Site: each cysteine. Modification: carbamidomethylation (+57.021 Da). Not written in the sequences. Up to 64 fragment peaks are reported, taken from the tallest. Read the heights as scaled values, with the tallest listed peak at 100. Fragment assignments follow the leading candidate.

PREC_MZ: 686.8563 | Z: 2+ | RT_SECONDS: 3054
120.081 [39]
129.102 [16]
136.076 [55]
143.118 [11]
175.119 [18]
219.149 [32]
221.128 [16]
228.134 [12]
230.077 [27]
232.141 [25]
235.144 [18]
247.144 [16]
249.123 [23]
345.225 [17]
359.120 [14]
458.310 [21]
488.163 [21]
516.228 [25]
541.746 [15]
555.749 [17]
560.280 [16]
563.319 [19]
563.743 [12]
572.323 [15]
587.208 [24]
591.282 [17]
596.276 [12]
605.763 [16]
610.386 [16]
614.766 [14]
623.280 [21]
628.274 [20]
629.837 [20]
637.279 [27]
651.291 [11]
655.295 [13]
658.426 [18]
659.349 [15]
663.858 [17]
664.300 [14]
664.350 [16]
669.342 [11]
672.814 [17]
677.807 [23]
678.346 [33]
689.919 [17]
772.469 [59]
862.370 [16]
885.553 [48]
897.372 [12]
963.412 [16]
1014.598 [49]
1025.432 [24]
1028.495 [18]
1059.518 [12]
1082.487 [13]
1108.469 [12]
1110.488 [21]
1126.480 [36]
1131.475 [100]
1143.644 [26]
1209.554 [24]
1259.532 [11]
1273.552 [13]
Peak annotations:
175.119 → y1
232.141 → y2
345.225 → y3
458.310 → y4
658.426 → y5
772.469 → y6
885.553 → y7
1014.598 → y8
1143.644 → y9
572.323 → y9^2+
629.837 → y10^2+
230.077 → b2
359.120 → b3
488.163 → b4
1028.495 → b8
563.319 → y9-H2O^2+
678.346 → p-NH3^2+
Hits:
- NDEELNK(+72.02)LLGR (more likely than not)

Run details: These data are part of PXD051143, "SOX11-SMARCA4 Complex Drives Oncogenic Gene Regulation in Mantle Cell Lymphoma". The analysed material came from Homo sapiens. Conditions of this sample: strain: JVM2; material: nuclear protein extract; genotype: BioID2-SOX11 fusion; treatment: doxycycline 0.1 ug/mL and biotin 50 uM; time: 24 h; extract: streptavidin pull-down of biotinylated proteins. The protease here was trypsin. Tandem mass spectra were obtained on Orbitrap Fusion Lumos by means of HCD fragmentation.